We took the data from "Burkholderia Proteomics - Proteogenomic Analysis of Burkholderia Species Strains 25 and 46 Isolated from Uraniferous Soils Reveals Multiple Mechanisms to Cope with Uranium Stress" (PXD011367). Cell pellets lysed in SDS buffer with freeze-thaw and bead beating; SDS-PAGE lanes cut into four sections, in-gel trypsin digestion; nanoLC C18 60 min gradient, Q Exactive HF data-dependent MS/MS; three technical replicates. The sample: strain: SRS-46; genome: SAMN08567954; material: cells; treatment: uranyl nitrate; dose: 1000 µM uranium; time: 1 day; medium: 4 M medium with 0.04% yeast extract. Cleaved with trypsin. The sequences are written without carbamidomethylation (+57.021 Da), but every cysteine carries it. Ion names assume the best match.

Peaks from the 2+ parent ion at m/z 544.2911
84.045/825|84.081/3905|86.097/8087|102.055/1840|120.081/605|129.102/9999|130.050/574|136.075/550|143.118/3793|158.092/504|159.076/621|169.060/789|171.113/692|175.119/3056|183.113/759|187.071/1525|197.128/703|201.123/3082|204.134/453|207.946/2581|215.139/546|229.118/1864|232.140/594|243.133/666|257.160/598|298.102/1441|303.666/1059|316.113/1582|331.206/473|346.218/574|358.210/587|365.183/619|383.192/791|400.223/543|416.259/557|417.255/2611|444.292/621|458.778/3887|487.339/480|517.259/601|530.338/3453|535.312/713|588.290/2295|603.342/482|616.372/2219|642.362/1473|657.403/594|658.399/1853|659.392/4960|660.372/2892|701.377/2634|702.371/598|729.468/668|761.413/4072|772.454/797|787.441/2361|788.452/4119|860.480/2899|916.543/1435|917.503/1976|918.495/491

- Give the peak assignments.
  175.119 is y1 +R, 346.218 is y2 +K(carb), 417.255 is y3 +A, 530.338 is y4 +I, 187.071 is b2 +EG, 316.113 is b3 +E, 158.092 is y1-17, 257.160 is y4-17^2, 642.362 is y5-17, 169.060 is b2-18, 298.102 is b3-18, 102.055 is a1, 159.076 is a2, 84.045 is immonium E-18, 86.097 is immonium L/I

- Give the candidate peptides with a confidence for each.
  EGEIEIAK(carb)R
Match confidence: 90%
Runners-up: none

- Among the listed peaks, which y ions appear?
  y1, y2, y3 and y4.

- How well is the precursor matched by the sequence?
  Calculated m/z 544.2907 implies an error of +0.7 ppm.

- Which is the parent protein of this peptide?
  RNA polymerase sigma factor RpoD (rpoD, A0AAQ1YY84, Burkholderia cepacia), residues 298 to 306; it is shared, with other genes numbering 3.